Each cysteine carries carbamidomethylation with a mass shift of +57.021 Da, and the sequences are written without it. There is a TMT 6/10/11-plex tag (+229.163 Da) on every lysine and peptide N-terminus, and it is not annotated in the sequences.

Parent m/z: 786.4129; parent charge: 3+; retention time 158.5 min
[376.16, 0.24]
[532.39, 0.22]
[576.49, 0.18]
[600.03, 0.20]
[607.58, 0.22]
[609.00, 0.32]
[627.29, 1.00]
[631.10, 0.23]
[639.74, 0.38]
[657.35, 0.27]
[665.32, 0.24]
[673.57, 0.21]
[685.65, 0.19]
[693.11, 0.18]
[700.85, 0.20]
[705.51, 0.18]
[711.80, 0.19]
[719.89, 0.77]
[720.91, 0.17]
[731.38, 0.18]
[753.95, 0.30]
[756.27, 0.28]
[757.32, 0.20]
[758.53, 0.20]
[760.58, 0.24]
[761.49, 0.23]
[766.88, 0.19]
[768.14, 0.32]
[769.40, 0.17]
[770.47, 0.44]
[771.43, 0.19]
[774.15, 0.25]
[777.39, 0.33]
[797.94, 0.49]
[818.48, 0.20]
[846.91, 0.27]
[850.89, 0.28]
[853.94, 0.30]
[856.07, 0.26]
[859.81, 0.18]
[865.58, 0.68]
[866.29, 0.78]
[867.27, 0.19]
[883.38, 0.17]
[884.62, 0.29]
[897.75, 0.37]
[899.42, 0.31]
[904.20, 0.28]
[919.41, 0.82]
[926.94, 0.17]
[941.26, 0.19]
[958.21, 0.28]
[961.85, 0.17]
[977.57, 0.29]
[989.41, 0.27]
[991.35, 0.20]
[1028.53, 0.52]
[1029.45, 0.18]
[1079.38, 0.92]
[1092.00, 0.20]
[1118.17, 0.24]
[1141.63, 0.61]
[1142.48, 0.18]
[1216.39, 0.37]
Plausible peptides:
1. LQSVLEEIHCYEPQLNR, secure
Molecular formula: C100[13C]4H166N27[15N]O32S
Matched intensity: 46%
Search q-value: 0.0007
Source protein: Nesprin-1 (SYNE1, Q8NF91)
Protein positions: 3216-3232
Taxon: Homo sapiens
Measured neutral mass: 2356.217 Da
Annotation:
y5	627.29
y6	756.27
y7	919.41
y8	1079.38
y9	1216.39
y9++	609.00
y10++	665.32
y13++	850.89
b4	657.35
b5	770.47
b6	899.42
b7	1028.53
b8	1141.63
b9++	639.74
b10++	719.89
b12++	866.29
b16++	1092.00
b5 iso1	771.43
b7 iso1	1029.45
b8 iso1	1142.48

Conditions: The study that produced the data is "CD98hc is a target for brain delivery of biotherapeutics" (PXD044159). Derived from Homo sapiens. The protein sample was treated with trypsin for digestion. The instrument in this experiment was Orbitrap Fusion; ions were fragmented by CID. Fragment m/z values are accurate only to about 0.5.